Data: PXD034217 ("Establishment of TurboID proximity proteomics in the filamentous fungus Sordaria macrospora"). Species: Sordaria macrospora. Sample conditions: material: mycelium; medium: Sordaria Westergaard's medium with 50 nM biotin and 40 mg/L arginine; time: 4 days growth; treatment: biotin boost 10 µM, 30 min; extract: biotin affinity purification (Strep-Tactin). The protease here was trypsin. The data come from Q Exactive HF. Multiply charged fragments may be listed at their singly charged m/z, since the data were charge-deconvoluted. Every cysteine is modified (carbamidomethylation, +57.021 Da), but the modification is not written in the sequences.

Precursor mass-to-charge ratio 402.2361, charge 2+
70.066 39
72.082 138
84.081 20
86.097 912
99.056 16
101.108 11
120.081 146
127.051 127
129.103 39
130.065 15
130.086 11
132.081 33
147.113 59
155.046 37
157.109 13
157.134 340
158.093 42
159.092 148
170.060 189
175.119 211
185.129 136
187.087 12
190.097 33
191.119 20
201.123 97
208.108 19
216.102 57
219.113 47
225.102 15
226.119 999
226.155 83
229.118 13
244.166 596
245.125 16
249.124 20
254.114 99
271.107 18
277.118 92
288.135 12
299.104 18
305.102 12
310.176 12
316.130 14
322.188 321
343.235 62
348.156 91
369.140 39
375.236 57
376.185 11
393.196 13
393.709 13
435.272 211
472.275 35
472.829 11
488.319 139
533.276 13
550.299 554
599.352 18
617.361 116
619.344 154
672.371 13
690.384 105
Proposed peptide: LAFEVPK, probability 0.99
Mods: none | Monoisotopic mass: 802.4589 Da | Error: -1.5 ppm | Intensity explained: 43% | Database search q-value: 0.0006
Fragment ions: 70.066 (immonium P); 72.082 (immonium V); 84.081 (immonium K-NH3); 86.097 (immonium L/I); 101.108 (immonium K); 120.081 (immonium F); 129.103 (y1-H2O+); 130.086 (y1-NH3+); 147.113 (y1+); 157.134 (a2+); 185.129 (b2+); 226.155 (y2-H2O+); 244.166 (y2+); 310.176 (y5++); 343.235 (y3+); 348.156 (int(AFE)); 376.185 (int(FEV)); 472.275 (y4+); 619.344 (y5+); 672.371 (y6-H2O+); 690.384 (y6+)